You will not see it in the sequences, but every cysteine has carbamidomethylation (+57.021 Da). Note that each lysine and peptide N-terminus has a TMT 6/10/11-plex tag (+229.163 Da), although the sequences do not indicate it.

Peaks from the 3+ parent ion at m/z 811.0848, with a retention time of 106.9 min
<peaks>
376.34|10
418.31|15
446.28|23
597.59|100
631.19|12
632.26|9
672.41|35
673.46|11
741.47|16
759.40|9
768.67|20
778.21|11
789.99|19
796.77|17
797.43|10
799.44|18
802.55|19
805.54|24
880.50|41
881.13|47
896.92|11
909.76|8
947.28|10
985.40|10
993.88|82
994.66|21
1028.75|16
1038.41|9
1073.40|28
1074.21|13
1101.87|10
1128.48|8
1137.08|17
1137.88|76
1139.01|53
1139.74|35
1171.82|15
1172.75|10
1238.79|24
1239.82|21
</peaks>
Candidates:
* SEPEPQILDFQTQQYK + a sodium ion in place of a proton (+21.982 Da) (site open) 0.30
Precursor neutral mass: 2430.233 Da
Peak annotations: 993.88 = y14++ | 880.50 = y12++ | 672.41 = b4+ | 805.54 = parent-H2O+++ | 446.28 = b2+ | 768.67 = b11++ | 1028.75 = b15++ | 741.47 = a5+ | 1171.82 = y7+ | 418.31 = a2+ | 631.19 = b9++ | 673.46 = b4+ iso1 | 947.28 = b14++ | 1172.75 = y7+ iso1 | 376.34 = y1+

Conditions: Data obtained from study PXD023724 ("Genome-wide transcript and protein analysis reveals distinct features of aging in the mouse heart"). Sample origin: Mus musculus. Conditions of this sample: strain: Diversity Outbred; material: heart; mixed in run: 10 mice of ages 6, 12 and 18 months, both sexes. The digesting enzyme was trypsin. Note that the data were acquired on Orbitrap Fusion with CID fragmentation. MS2 resolution: low (0.5 m/z tolerance).